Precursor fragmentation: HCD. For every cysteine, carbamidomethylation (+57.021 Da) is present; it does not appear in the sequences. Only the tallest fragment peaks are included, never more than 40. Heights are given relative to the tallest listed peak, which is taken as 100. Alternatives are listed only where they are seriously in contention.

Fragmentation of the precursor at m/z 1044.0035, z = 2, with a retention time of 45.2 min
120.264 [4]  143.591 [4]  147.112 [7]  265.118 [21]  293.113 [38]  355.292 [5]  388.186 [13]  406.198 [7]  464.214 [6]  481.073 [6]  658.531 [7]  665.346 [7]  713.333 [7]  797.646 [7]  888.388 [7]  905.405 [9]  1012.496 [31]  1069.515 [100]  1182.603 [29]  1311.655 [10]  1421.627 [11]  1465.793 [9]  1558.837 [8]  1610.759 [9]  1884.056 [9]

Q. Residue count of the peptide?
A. It contains 18 residues.

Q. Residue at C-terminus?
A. It is lysine (K).

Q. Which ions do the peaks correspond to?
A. 147.112 [y1+ +K], 665.346 [y5+], 1012.496 [y8+ +PSY], 1069.515 [y9+ +G], 1182.603 [y10+ +I], 1311.655 [y11+ +E], 1610.759 [y14+ +GNQ], 293.113 [b2+ +EY], 406.198 [b3+ +I], 905.405 [b8+], 388.186 [b3-H2O+], 888.388 [b8-NH3+], 265.118 [a2+]

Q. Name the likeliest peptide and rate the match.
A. {"EYIAGNQEIGPSYEEFLK": "99%"}

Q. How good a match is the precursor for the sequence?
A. By calculation the m/z is 1044.0020, which means an error of +1.4 ppm.

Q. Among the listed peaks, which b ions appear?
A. b2, b3 and b8.

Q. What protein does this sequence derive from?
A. Centrosomal AT-AC splicing factor (CENATAC, Q86UT8), residues 250 to 267.

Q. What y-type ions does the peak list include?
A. y1, y5, y8, y9, y10, y11 and y14.